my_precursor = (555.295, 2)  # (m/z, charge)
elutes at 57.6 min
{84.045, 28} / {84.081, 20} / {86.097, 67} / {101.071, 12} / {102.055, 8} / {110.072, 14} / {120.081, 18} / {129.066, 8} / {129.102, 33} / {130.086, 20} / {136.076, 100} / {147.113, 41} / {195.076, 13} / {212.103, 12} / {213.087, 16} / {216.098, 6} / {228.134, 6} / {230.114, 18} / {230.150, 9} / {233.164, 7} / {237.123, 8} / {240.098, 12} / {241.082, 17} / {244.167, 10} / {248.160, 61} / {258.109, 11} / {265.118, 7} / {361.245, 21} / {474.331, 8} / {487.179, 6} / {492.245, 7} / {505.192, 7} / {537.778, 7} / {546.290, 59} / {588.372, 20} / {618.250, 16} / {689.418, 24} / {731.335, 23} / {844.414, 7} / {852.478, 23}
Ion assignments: {"E-H2O immonium": 84.045, "K-NH3 immonium": 84.081, "L/I immonium": 86.097, "a1": 101.071, "E immonium": 102.055, "y1-H2O": 129.102, "y1-NH3": 130.086, "Y immonium": 136.076, "y1": 147.113, "internal TN": 216.098, "internal NI": 228.134, "a2": 230.114, "y2-H2O": 230.150, "internal YT-CO": 237.123, "b2-H2O": 240.098, "b2-NH3": 241.082, "y2": 248.160, "b2": 258.109, "internal YT": 265.118, "y3": 361.245, "y4": 474.331, "internal YTNI": 492.245, "b4-NH3": 505.192, "prec-H2O++": 546.290, "y5": 588.372, "b5-H2O": 618.250, "y6": 689.418, "b6-H2O": 731.335, "b7-H2O": 844.414, "y7": 852.478}
Assignment: QEYTNIITK (confidence 0.99)
Modified residues: none
Chemical formula: C49H80N12O17
Explained intensity: 86%
Backbone bonds with an ion: 7 of 8
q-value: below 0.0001
Source protein: Prefoldin subunit 2 (NEMVEDRAFT_v1g148111, A7T6Q6)
Location: 30-38
Species: Nematostella vectensis
Precursor neutral mass: 1108.575 Da

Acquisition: Organism of origin: Nematostella vectensis. Proteolysis: trypsin. Data were collected with HCD fragmentation on Q Exactive.